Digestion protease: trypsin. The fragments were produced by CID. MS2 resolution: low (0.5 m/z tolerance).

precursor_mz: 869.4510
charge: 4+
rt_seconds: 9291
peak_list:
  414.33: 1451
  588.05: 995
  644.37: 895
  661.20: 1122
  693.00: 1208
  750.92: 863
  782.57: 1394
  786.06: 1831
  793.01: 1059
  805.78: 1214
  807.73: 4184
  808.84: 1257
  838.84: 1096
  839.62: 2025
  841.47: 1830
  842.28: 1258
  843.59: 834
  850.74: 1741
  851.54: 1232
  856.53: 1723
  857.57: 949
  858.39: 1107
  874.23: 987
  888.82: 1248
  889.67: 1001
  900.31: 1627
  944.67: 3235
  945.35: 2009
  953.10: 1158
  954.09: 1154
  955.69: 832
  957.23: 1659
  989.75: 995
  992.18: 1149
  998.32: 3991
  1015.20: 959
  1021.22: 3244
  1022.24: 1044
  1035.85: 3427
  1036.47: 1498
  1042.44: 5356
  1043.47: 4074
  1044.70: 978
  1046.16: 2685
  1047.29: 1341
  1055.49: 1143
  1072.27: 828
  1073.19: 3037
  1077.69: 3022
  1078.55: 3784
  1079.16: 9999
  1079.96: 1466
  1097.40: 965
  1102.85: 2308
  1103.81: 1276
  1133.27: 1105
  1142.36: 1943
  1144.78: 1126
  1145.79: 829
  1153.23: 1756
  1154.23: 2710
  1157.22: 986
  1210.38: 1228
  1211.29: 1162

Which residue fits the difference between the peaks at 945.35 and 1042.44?
The interval measures 97.09 and matches proline (P), residue mass 97.05.

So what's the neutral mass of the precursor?
Applying (m/z − 1.00728) × 4 yields 3473.775 Da.

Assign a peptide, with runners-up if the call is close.
LKELC(+57.02)PDAKHELELVEADLTKPESWEPAVK 0.99

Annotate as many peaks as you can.
y4 at 414.33, y8 at 945.35, y9 at 1042.44, y12^2+ at 693.00, y14^2+ at 786.06, y18^2+ at 1021.22, y19^2+ at 1077.69, y20^2+ at 1142.36, y21^3+ at 807.73, y25^3+ at 944.67, y27^3+ at 1035.85, y28^3+ at 1078.55, b5 at 644.37, b7 at 856.53, b9 at 1055.49, b13^2+ at 782.57, b14^2+ at 838.84, b16^2+ at 953.10, b18^2+ at 1046.16, b19^2+ at 1102.85, b20^2+ at 1153.23, b7 isotope at 857.57, y9 isotope at 1043.47

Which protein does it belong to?
EF-hand domain-containing protein (A0A8W8IG65), residues 272 to 301 (other genes whose proteins hold it: 4).

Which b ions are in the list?
b5, b7, b9, b13, b14, b16, b18, b19 and b20.

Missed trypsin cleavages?
Yes, 2: after K2 and K9.

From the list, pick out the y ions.
y4, y8, y9, y12, y14, y18, y19, y20, y21, y25, y27 and y28.